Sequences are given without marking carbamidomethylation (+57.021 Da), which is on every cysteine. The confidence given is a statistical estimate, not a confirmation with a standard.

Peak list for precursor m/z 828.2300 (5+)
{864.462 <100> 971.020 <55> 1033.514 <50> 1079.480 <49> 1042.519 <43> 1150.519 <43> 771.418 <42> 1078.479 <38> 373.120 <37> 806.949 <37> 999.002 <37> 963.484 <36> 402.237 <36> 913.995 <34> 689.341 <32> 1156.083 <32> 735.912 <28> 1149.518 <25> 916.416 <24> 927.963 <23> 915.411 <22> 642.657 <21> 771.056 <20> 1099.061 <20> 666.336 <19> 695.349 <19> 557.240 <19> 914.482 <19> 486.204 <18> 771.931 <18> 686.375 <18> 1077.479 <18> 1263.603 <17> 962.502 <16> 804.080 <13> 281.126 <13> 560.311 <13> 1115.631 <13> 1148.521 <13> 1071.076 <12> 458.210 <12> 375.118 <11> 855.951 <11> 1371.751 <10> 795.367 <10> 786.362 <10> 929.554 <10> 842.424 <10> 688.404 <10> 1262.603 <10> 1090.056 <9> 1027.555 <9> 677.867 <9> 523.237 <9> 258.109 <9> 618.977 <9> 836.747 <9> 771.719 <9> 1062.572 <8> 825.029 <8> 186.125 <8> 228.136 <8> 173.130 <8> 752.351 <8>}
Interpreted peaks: {"402.237": "y_4", "560.311": "y_6", "688.404": "y_7", "929.554": "y_9", "1115.631": "y_10", "1371.751": "y_12", "686.375": "y_12 2+", "735.912": "y_13 2+", "806.949": "y_15 2+", "864.462": "y_16 2+", "913.995": "y_17 2+", "971.020": "y_18 2+", "1027.555": "y_19 2+", "1071.076": "y_20 2+", "927.963": "b_17 2+", "618.977": "b_17 3+", "963.484": "b_18 2+", "642.657": "b_18 3+", "999.002": "b_19 2+", "666.336": "b_19 3+", "1042.519": "b_20 2+", "695.349": "b_20 3+", "1099.061": "b_21 2+", "1156.083": "b_22 2+", "771.056": "b_22 3+", "804.080": "b_23 3+", "842.424": "b_24 3+", "677.867": "y_12-NH3 2+", "855.951": "y_16-NH3 2+", "962.502": "y_18-NH3 2+", "1062.572": "y_20-NH3 2+", "1033.514": "b_20-H2O 2+", "1090.056": "b_21-H2O 2+", "173.130": "a_2", "186.125": "int KG", "228.136": "int LN", "258.109": "int QE"}
Rank 1: VTGHNSPLYKRQEESGAAASLNVDAAVQQWLQKGTPASK
Estimated confidence: 90%
Modifications: none
Chemical formula: C179H286N54O59
Calculated mass: 4136.1039 Da
Mass error: +2.3 ppm
Matched intensity: 60%
Species: Homo sapiens
Measured neutral mass: 4136.114 Da
Order not fixed by the main ion series: V1-A17, L31-Q32, G34-T35, P36-K39

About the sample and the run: Organism: Homo sapiens. The digest was prepared with trypsin. Fragmentation was carried out by HCD.